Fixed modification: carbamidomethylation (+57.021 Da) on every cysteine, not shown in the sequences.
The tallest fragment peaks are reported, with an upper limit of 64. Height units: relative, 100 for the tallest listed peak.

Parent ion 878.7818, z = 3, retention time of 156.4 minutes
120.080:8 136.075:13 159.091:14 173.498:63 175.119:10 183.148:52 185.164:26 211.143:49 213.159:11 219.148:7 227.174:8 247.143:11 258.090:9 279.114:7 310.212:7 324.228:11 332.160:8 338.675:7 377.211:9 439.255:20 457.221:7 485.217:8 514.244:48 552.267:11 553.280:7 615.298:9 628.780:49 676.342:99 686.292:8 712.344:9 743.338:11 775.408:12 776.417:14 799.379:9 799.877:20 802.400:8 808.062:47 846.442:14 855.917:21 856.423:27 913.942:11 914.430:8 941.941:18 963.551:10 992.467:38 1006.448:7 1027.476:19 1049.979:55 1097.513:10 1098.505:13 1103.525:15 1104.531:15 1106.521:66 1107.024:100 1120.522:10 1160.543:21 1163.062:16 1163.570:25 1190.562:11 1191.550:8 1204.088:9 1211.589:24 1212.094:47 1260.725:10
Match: LVPLLDTGDIIIDGGN(deam)SEYRDTTR
Estimated probability: 0.98
Could also be: none in contention
Mods: deamidation on N16 | Elemental formula: C113H184N30O42 | Calculated mass: 2633.3184 Da | Precursor error: +1.9 ppm | Explained intensity: 54% | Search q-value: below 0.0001 | From protein: 6-phosphogluconate dehydrogenase, decarboxylating (Pgd, Q9DCD0) | Organism: Mus musculus | Residues the ladder does not order: L1-V2, G8-D9, G14-N16, S17-D21
What each peak is:
120.080 8 none
136.075 13 imm. Y
159.091 14 none
173.498 63 none
175.119 10 y1
183.148 52 none
185.164 26 a2
211.143 49 none
213.159 11 b2
219.148 7 none
227.174 8 none
247.143 11 none
258.090 9 none
279.114 7 none
310.212 7 b3
324.228 11 internal PLL
332.160 8 none
338.675 7 none
377.211 9 y3
439.255 20 internal PLLD
457.221 7 none
485.217 8 none
514.244 48 y8^2
552.267 11 none
553.280 7 none
615.298 9 none
628.780 49 y11^2
676.342 99 none
686.292 8 y12^2
712.344 9 none
743.338 11 none
775.408 12 none
776.417 14 none
799.379 9 y14^2
799.877 20 none
802.400 8 none
808.062 47 y22^3
846.442 14 none
855.917 21 y15^2
856.423 27 y15^2 M+1
913.942 11 none
914.430 8 none
941.941 18 y17^2
963.551 10 none
992.467 38 y18^2
1006.448 7 none
1027.476 19 y8
1049.979 55 y19^2
1097.513 10 y20-H2O^2
1098.505 13 none
1103.525 15 none
1104.531 15 none
1106.521 66 y20^2
1107.024 100 y20^2 M+1
1120.522 10 none
1160.543 21 none
1163.062 16 y21^2
1163.570 25 y21^2 M+1
1190.562 11 none
1191.550 8 none
1204.088 9 none
1211.589 24 y22^2
1212.094 47 y22^2 M+1
1260.725 10 none

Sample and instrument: The origin of the sample is Mus musculus. The proteins were cleaved with trypsin. Mass spectrometer: Orbitrap Fusion Lumos. Fragmentation method: HCD.